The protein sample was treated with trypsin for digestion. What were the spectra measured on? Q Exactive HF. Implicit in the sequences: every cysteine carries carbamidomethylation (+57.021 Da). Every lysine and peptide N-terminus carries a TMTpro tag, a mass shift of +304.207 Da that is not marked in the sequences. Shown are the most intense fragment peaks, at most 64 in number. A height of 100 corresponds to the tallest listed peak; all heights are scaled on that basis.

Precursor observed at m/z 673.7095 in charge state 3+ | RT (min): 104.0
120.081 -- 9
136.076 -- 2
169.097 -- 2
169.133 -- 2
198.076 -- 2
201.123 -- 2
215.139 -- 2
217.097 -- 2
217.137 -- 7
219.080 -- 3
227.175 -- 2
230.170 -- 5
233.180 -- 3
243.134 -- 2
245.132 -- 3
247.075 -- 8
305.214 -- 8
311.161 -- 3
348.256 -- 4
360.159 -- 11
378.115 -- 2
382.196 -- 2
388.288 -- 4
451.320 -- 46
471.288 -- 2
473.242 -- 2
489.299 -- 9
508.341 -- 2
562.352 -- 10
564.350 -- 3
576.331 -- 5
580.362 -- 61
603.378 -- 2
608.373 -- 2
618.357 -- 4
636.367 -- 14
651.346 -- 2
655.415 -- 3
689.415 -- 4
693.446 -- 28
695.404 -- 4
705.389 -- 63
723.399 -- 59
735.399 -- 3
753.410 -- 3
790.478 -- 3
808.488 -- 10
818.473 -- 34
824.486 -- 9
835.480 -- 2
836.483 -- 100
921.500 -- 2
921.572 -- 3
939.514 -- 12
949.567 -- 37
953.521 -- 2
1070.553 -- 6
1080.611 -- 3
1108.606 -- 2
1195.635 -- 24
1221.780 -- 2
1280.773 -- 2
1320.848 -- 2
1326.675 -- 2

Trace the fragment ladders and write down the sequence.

Precursor record: m/z 673.7095 | charge 3+ | neutral mass 2018.107 Da.

y series, read from the C-terminus, beginning at water plus a proton (19.018):
y1 451.320: +432.302 = K(+304.21)
y2 580.362: +129.042 = E
y3 693.446: +113.084 = L/I
y4 824.486: +131.040 = M
y5 939.514: +115.028 = D
y6 1070.553: +131.039 = M
Interval from the last y ion to the full peptide (MH+): 948.56 = residues left unassigned

b-ion series, N-terminus onward, starting at 1.007 (a proton):
b2 489.299: +488.292 = a gap that may be P + S, after taking off the terminal +304.21 (this step gives no order)
b3 636.367: +147.068 = F
b4 723.399: +87.032 = S
b5 836.483: +113.084 = L/I
b6 949.567: +113.084 = L/I
b7 1080.611: +131.044 = M
b8 1195.635: +115.024 = D
b9 1326.675: +131.040 = M
Taking water and the last b ion from MH+ leaves 674.43 = residues left unassigned

The steps fix <gap 488.292>FSLLMDMLEK, where a mass stands for residues that they leave open. Leu and Ile weigh the same, so both are written L.

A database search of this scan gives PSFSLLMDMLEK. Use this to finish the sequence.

488.292 Da is [+304.2071]-PS, whose residues add up to 488.292.
Its calculated mass is 2018.108 Da, and the precursor gives 2018.107.

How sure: confident, 99%
Ion assignments: 120.08 [imm F]; 201.12 [internal SL]; 215.14 [internal LE-CO]; 217.14 [internal LM-CO]; 219.08 [internal MD-CO]; 227.18 [internal LL]; 243.13 [internal LE]; 245.13 [internal LM]; 247.08 [internal MD]; 305.21 [whole tag]; 360.16 [internal LMD]; 378.12 [internal MDM]; 451.32 [y1]; 471.29 [b2-H2O]; 473.24 [internal LLMD]; 489.30 [b2]; 562.35 [y2-H2O]; 580.36 [y2]; 608.37 [a3]; 618.36 [b3-H2O]; 636.37 [b3]; 693.45 [y3]; 695.40 [a4]; 705.39 [b4-H2O]; 723.40 [b4]; 808.49 [a5]; 818.47 [b5-H2O]; 824.49 [y4]; 836.48 [b5]; 921.50 [y5-H2O]; 921.57 [a6]; 939.51 [y5]; 949.57 [b6]; 1070.55 [y6]; 1080.61 [b7]; 1195.64 [b8]; 1326.68 [b9]